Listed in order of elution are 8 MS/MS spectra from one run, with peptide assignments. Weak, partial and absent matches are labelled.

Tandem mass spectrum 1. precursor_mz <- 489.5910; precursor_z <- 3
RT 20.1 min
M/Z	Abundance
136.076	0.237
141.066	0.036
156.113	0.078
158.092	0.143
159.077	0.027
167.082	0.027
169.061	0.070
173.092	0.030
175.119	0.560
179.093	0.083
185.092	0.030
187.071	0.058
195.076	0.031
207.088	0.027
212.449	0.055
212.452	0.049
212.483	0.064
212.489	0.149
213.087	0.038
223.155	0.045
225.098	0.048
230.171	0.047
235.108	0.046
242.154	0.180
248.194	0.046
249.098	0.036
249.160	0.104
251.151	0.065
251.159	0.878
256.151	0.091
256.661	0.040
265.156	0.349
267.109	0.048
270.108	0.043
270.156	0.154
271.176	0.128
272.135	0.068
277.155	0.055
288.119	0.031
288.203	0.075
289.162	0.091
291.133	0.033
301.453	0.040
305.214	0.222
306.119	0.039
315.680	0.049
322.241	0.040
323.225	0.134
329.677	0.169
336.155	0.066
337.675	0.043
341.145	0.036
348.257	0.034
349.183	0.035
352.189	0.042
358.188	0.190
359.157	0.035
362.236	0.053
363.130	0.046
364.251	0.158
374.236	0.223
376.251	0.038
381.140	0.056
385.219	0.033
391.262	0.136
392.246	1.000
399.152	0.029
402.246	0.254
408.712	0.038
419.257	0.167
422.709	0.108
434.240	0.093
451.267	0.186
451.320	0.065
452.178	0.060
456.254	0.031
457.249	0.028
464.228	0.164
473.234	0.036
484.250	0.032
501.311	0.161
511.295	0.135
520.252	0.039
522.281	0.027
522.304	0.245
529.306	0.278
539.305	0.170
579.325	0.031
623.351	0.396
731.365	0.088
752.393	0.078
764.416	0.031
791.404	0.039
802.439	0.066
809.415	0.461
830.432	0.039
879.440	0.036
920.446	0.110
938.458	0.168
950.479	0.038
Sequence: [+304.2071]-SHEGETAYIR (99%)
Mods: a TMTpro tag on the N-terminus
Source protein: Serine/arginine-rich splicing factor 1 (Srsf1, Q6PDM2)
Fragment assignments: 136.076 -> Imm-Y | 158.092 -> y(1)-NH3 | 159.077 -> int. EG-CO | 169.061 -> int. EG-H2O | 173.092 -> int. TA | 175.119 -> y(1) | 187.071 -> int. EG | 235.108 -> int. AY | 249.098 -> int. HE-H2O | 249.160 -> int. YI-CO | 256.151 -> b(2)-H2O²⁺ | 265.156 -> b(2)²⁺ | 267.109 -> int. HE | 270.108 -> int. GET-H2O | 271.176 -> y(2)-NH3 | 277.155 -> int. YI | 288.119 -> int. GET | 288.203 -> y(2) | 305.214 -> whole tag | 329.677 -> b(3)²⁺ | 336.155 -> int. TAY | 349.183 -> b(4)-H2O²⁺ | 358.188 -> b(4)²⁺ | 359.157 -> int. GETA | 364.251 -> a(1) | 392.246 -> b(1) | 422.709 -> b(5)²⁺ | 434.240 -> y(3)-NH3 | 451.267 -> y(3) | 464.228 -> b(6)-H2O²⁺ | 473.234 -> b(6)²⁺ | 501.311 -> a(2) | 511.295 -> b(2)-H2O | 522.304 -> y(4) | 529.306 -> b(2) | 623.351 -> y(5) | 752.393 -> y(6) | 791.404 -> y(7)-H2O | 809.415 -> y(7) | 920.446 -> y(8)-H2O | 938.458 -> y(8)

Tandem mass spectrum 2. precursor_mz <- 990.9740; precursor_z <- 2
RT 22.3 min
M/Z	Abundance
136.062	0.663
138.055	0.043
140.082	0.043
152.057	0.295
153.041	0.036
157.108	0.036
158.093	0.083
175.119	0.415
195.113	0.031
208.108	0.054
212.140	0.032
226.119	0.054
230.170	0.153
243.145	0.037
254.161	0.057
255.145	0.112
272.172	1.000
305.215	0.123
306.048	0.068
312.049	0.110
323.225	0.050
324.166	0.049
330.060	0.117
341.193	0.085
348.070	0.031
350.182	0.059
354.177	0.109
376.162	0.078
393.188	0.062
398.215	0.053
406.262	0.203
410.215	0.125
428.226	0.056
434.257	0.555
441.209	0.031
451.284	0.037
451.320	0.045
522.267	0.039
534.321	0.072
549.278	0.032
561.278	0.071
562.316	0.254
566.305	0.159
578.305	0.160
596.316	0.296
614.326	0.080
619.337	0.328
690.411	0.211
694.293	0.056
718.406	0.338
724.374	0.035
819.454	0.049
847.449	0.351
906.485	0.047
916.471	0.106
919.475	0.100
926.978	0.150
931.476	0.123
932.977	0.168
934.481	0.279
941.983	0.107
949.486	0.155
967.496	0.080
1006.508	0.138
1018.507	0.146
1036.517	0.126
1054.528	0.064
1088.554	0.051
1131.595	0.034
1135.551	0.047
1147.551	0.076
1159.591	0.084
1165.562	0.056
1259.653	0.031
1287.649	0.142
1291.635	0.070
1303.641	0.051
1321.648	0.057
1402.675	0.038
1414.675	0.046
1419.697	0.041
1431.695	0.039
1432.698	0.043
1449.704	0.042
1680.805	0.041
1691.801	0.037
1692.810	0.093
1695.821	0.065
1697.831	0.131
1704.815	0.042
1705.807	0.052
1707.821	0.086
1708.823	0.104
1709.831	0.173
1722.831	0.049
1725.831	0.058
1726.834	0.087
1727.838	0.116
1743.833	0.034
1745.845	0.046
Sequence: [+304.2071]-EQGVESPGAQPASS[+79.9663]PR (98%)
Mods: a TMTpro tag on the N-terminus and phosphorylation on S14
Source protein: Alpha-taxilin (Txlna, Q6PAM1)
Fragment assignments: 157.108 -> y(1)-H2O | 158.093 -> y(1)-NH3 | 175.119 -> y(1) | 226.119 -> int. QP | 254.161 -> y(2)-H2O | 255.145 -> y(2)-NH3 | 272.172 -> y(2) | 305.215 -> whole tag | 341.193 -> y(3)-H3PO4 | 354.177 -> int. PGAQ | 406.262 -> a(1) | 428.226 -> y(4)-H3PO4 | 434.257 -> b(1) | 522.267 -> int. PGAQPA | 534.321 -> a(2) | 562.316 -> b(2) | 596.316 -> y(6)-H3PO4 | 619.337 -> b(3) | 690.411 -> a(4) | 694.293 -> y(6) | 718.406 -> b(4) | 724.374 -> y(7)-H3PO4 | 819.454 -> a(5) | 847.449 -> b(5) | 906.485 -> a(6) | 916.471 -> b(6)-H2O | 934.481 -> b(6) | 941.983 -> precursor-H3PO4²⁺ | 949.486 -> y(10)-H3PO4 | 1036.517 -> y(11)-H3PO4 | 1088.554 -> b(8) | 1131.595 -> a(9) | 1159.591 -> b(9) | 1165.562 -> y(12)-H3PO4 | 1259.653 -> a(10) | 1287.649 -> b(10) | 1321.648 -> y(14)-H3PO4 | 1449.704 -> y(15)-H3PO4

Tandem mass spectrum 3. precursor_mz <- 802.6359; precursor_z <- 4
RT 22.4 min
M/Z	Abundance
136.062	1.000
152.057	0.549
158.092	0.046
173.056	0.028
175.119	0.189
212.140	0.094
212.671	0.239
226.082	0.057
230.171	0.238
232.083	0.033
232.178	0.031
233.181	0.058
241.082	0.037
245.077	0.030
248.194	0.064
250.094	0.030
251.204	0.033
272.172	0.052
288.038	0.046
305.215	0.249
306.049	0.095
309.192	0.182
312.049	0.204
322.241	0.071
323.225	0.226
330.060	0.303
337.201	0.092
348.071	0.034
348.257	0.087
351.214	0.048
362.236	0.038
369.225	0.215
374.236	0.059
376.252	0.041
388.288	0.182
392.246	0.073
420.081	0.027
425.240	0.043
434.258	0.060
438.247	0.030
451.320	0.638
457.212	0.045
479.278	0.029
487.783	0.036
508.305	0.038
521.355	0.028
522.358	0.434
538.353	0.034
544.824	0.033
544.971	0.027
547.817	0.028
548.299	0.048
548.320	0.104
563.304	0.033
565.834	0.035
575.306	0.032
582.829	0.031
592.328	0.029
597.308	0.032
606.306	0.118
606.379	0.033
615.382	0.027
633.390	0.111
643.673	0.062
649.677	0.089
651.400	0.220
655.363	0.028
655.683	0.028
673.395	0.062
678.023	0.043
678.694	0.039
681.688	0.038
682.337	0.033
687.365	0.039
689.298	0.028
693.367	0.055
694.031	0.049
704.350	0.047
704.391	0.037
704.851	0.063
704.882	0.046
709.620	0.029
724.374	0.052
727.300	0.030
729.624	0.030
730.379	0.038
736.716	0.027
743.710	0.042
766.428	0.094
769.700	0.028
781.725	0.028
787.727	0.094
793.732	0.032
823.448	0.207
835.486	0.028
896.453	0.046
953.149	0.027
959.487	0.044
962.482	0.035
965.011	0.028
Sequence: [+304.2071]-SSS[+79.9663]K[+304.2071]DS[+79.9663]RPSQAAGDNQGDEAK[+304.2071] (40%) or [+304.2071]-SSS[+79.9663]K[+304.2071]DSRPS[+79.9663]QAAGDNQGDEAK[+304.2071] (40%)
Same sequence; the site is what is uncertain.
Fragment assignments (top candidate): 305.215 -> whole tag | 392.246 -> b(1) | 451.320 -> y(1) | 479.278 -> b(2) | 522.358 -> y(2) | 548.299 -> b(3)-H3PO4 | 548.320 -> b(5)-H3PO4²⁺ | 597.308 -> b(5)²⁺ | 633.390 -> y(3)-H2O | 651.400 -> y(3) | 766.428 -> y(4) | 823.448 -> y(5)

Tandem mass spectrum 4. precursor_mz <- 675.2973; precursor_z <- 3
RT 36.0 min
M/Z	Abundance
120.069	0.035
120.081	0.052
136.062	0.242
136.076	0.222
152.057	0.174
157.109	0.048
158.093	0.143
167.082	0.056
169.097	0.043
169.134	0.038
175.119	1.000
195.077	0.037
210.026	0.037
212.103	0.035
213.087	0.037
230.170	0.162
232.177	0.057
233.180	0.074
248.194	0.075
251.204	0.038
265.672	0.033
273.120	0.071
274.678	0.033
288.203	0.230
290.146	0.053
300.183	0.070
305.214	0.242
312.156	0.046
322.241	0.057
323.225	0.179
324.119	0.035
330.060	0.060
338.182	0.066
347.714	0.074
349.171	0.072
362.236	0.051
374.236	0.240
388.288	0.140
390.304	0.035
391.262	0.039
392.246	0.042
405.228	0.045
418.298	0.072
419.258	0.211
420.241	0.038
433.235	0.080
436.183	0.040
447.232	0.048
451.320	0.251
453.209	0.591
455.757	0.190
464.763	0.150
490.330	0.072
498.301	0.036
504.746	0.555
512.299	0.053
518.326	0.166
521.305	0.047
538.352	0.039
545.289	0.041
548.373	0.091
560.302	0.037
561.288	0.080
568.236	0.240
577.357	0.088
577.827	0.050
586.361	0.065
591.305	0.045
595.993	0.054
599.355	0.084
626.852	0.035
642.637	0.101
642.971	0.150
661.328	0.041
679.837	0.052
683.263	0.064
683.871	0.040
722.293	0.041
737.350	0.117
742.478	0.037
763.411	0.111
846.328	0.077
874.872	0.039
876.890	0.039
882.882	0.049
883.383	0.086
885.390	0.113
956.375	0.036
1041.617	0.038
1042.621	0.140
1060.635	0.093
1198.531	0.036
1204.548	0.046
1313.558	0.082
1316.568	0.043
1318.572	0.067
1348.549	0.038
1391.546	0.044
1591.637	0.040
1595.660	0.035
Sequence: [+304.2071]-NVYS[+79.9663]SSRYDDYDR (40%) or [+304.2071]-NVYSS[+79.9663]SRYDDYDR (35%) or [+304.2071]-NVYSSS[+79.9663]RYDDYDR (25%)
Same sequence; the site is what is uncertain.
Source protein: Serine/arginine-rich splicing factor 10 (Srsf10, Q9R0U0)
Fragment assignments (top candidate): 136.076 -> Imm-Y | 157.109 -> y(1)-H2O | 158.093 -> y(1)-NH3 | 175.119 -> y(1) | 273.120 -> y(2)-NH3 | 290.146 -> y(2) | 305.214 -> whole tag | 391.262 -> a(1) | 419.258 -> b(1) | 436.183 -> y(3)-NH3 | 453.209 -> y(3) | 490.330 -> a(2) | 518.326 -> b(2) | 568.236 -> y(4) | 642.637 -> precursor-H3PO4³⁺ | 642.971 -> precursor-H3PO4³⁺+i | 679.837 -> b(9)-H3PO4²⁺ | 683.263 -> y(5) | 737.350 -> b(10)-H3PO4²⁺ | 846.328 -> y(6)

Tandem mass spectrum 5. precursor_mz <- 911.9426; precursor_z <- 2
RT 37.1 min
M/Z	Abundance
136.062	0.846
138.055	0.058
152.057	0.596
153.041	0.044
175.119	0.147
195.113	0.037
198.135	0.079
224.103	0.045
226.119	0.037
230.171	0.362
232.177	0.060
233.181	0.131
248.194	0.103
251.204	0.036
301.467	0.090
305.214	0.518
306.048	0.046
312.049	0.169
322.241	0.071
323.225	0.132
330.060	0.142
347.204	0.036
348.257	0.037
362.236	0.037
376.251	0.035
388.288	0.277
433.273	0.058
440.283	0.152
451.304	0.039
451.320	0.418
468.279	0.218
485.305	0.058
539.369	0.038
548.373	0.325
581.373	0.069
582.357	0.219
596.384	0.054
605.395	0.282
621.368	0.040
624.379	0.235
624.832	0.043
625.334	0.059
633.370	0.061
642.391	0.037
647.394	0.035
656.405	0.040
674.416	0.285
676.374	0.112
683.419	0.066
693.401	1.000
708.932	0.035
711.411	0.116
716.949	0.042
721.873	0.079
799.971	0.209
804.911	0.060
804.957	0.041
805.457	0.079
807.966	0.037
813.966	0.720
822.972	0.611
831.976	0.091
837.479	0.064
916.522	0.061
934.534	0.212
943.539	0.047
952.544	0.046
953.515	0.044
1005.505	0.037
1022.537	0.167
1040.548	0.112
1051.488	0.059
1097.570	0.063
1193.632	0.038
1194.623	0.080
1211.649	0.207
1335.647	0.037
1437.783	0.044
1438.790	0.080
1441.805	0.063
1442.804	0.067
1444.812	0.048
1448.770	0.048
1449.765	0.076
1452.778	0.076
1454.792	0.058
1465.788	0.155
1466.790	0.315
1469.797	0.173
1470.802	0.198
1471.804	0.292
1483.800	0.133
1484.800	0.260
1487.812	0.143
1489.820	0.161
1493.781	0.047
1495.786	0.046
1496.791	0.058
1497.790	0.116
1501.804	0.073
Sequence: [+304.2071]-YRS[+79.9663]PYS[+79.9663]GPK[+304.2071] (99%)
Mods: a TMTpro tag on the N-terminus, phosphorylation on S3, phosphorylation on S6 and a TMTpro tag on K9
Source protein: RNA-binding protein 39 (Rbm39, Q8VH51)
Fragment assignments: 305.214 -> whole tag | 440.283 -> a(1) | 451.320 -> y(1) | 468.279 -> b(1) | 548.373 -> y(2) | 596.384 -> a(2) | 605.395 -> y(3) | 624.379 -> b(2) | 674.416 -> y(4)-H3PO4 | 693.401 -> b(3)-H3PO4 | 837.479 -> y(5)-H3PO4 | 934.534 -> y(6)-H3PO4 | 953.515 -> b(5)-H3PO4 | 1051.488 -> b(5)

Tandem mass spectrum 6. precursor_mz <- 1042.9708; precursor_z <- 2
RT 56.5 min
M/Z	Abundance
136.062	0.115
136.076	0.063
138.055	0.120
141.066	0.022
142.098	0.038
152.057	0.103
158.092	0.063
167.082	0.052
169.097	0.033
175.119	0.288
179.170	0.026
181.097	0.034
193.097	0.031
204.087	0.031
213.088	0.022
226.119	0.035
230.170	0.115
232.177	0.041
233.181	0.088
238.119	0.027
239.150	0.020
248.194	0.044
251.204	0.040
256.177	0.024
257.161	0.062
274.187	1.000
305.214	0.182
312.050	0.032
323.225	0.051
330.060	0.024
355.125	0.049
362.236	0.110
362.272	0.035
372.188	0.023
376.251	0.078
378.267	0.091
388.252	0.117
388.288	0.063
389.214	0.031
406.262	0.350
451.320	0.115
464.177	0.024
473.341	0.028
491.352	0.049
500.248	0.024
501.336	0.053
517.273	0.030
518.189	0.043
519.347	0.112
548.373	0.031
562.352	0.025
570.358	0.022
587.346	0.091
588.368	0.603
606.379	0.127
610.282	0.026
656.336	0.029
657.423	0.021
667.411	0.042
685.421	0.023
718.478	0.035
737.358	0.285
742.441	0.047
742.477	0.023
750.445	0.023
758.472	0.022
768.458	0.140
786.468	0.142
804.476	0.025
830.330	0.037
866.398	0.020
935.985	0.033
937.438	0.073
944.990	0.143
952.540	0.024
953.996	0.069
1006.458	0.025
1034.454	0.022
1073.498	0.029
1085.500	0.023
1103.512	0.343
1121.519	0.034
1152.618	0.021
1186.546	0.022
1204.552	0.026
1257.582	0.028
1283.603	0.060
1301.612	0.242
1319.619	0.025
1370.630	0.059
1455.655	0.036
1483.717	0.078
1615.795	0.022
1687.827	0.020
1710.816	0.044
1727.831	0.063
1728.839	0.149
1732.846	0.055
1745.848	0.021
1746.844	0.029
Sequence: [+304.2071]-TLS[+79.9663]PTPS[+79.9663]AEGYQDVR (90%)
Mods: a TMTpro tag on the N-terminus, phosphorylation on S3 and phosphorylation on S7
Source protein: Actin-binding LIM protein 1 (Ablim1, Q8K4G5)
Fragment assignments: 136.076 -> Imm-Y | 158.092 -> y(1)-NH3 | 175.119 -> y(1) | 256.177 -> y(2)-H2O | 257.161 -> y(2)-NH3 | 274.187 -> y(2) | 305.214 -> whole tag | 372.188 -> y(3)-NH3 | 378.267 -> a(1) | 389.214 -> y(3) | 406.262 -> b(1) | 464.177 -> int. GYQD | 491.352 -> a(2) | 500.248 -> y(4)-NH3 | 501.336 -> b(2)-H2O | 517.273 -> y(4) | 519.347 -> b(2) | 588.368 -> b(3)-H3PO4 | 685.421 -> b(4)-H3PO4 | 737.358 -> y(6) | 786.468 -> b(5)-H3PO4 | 866.398 -> y(7) | 937.438 -> y(8) | 1006.458 -> y(9)-H3PO4 | 1034.454 -> precursor-NH3²⁺ | 1103.512 -> y(10)-H3PO4 | 1204.552 -> y(11)-H3PO4 | 1301.612 -> y(12)-H3PO4

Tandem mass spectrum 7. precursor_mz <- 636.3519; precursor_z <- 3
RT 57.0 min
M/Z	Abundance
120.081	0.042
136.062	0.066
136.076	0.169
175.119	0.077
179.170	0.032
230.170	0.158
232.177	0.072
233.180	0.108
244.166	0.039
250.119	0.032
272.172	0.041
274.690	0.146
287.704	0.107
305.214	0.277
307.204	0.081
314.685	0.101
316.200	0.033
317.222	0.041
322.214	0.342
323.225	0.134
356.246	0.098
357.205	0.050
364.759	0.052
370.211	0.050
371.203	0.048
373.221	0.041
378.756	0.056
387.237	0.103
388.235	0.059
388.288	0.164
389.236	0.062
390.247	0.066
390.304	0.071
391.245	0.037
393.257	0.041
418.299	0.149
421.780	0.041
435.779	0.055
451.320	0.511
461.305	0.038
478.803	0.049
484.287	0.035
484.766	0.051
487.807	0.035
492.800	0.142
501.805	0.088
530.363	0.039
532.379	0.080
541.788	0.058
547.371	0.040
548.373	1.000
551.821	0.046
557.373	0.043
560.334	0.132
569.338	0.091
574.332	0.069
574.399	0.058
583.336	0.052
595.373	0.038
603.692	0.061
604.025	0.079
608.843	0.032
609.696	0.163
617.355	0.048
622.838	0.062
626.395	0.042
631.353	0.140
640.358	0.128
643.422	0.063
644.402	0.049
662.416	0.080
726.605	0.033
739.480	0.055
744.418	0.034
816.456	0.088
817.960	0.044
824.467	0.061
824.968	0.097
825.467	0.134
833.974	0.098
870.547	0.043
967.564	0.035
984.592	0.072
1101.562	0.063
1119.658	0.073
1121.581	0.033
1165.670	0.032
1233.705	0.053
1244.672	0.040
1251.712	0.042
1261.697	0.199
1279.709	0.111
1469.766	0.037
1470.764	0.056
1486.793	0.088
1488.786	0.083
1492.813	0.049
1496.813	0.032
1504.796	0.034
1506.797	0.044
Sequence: [+304.2071]-LRS[+79.9663]INNYNPK[+304.2071] (99%)
Mods: a TMTpro tag on the N-terminus, phosphorylation on S3 and a TMTpro tag on K10
Source protein: YTH domain-containing family protein 2 (Ythdf2, Q91YT7)
Fragment assignments: 136.076 -> Imm-Y | 274.690 -> y(2)²⁺ | 287.704 -> b(2)²⁺ | 305.214 -> whole tag | 322.214 -> b(3)-H3PO4²⁺ | 371.203 -> b(3)²⁺ | 378.756 -> b(4)-H3PO4²⁺ | 390.304 -> a(1) | 418.299 -> b(1) | 435.779 -> b(5)-H3PO4²⁺ | 451.320 -> y(1) | 484.766 -> b(5)²⁺ | 492.800 -> b(6)-H3PO4²⁺ | 530.363 -> y(2)-H2O | 541.788 -> b(6)²⁺ | 548.373 -> y(2) | 557.373 -> b(2)-NH3 | 574.332 -> b(7)-H3PO4²⁺ | 574.399 -> b(2) | 603.692 -> precursor-H3PO4³⁺ | 604.025 -> precursor-H3PO4³⁺+i | 631.353 -> b(8)-H3PO4²⁺ | 643.422 -> b(3)-H3PO4 | 644.402 -> y(3)-H2O | 662.416 -> y(3) | 870.547 -> b(5)-H3PO4 | 984.592 -> b(6)-H3PO4 | 1261.697 -> b(8)-H3PO4

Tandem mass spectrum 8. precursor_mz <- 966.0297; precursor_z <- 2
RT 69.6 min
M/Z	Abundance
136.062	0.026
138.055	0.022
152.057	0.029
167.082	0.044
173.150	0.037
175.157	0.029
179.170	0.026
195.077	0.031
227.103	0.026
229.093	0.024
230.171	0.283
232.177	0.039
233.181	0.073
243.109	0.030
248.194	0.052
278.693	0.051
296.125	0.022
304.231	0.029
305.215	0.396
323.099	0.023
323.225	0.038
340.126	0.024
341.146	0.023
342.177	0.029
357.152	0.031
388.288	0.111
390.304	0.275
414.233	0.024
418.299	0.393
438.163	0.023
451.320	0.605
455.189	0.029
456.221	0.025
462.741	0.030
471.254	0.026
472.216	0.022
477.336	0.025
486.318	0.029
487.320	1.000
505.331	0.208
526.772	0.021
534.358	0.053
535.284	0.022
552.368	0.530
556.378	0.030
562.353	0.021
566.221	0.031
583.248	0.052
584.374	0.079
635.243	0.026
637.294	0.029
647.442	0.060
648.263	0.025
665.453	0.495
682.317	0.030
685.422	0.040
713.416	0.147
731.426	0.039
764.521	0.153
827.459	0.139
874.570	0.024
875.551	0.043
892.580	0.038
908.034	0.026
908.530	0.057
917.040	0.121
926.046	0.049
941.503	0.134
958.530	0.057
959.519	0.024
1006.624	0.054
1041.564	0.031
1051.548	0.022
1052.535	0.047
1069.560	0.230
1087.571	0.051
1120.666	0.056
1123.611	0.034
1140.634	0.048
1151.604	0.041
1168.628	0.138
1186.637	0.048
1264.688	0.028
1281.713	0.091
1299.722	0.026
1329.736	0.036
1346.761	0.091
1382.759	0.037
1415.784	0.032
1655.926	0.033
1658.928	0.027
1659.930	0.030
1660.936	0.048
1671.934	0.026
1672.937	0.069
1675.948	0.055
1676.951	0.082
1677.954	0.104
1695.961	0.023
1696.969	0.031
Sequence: [+304.2071]-LS[+79.9663]PENNQVLTK[+304.2071] (99%)
Mods: a TMTpro tag on the N-terminus, phosphorylation on S2 and a TMTpro tag on K11
Source protein: Transcription initiation factor TFIID subunit 12 (Taf12, Q8VE65)
Fragment assignments: 227.103 -> int. PE | 229.093 -> int. NN | 243.109 -> int. NQ | 305.215 -> whole tag | 341.146 -> int. PEN | 342.177 -> int. NQV | 357.152 -> int. NNQ | 390.304 -> a(1) | 418.299 -> b(1) | 451.320 -> y(1) | 455.189 -> int. PENN | 456.221 -> int. NNQV | 487.320 -> b(2)-H3PO4 | 534.358 -> y(2)-H2O | 552.368 -> y(2) | 583.248 -> int. PENNQ | 584.374 -> b(3)-H3PO4 | 647.442 -> y(3)-H2O | 665.453 -> y(3) | 682.317 -> int. PENNQV | 713.416 -> b(4)-H3PO4 | 764.521 -> y(4) | 827.459 -> b(5)-H3PO4 | 874.570 -> y(5)-H2O | 875.551 -> y(5)-NH3 | 892.580 -> y(5) | 917.040 -> precursor-H3PO4²⁺ | 941.503 -> b(6)-H3PO4 | 1006.624 -> y(6) | 1069.560 -> b(7)-H3PO4 | 1120.666 -> y(7) | 1168.628 -> b(8)-H3PO4 | 1281.713 -> b(9)-H3PO4 | 1329.736 -> y(9)-NH3 | 1346.761 -> y(9) | 1382.759 -> b(10)-H3PO4 | 1415.784 -> y(10)-H3PO4

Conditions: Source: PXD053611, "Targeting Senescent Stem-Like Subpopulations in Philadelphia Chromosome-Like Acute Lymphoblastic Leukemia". The sample analysed here came from Mus musculus. Experimental condition: run type: fraction series; material: leukemia cells from xenograft; health: CRLF2-rearranged Ph-like B-cell acute lymphoblastic leukemia; treatment: ruxolitinib in vivo; extract: TiO2 phosphopeptide enrichment; mixed channels: ruxolitinib 0, 3, 7, 28, 56 days in two xenograft models; fraction: 8. Digestion: trypsin. Run on Q Exactive HF, fragmented with HCD.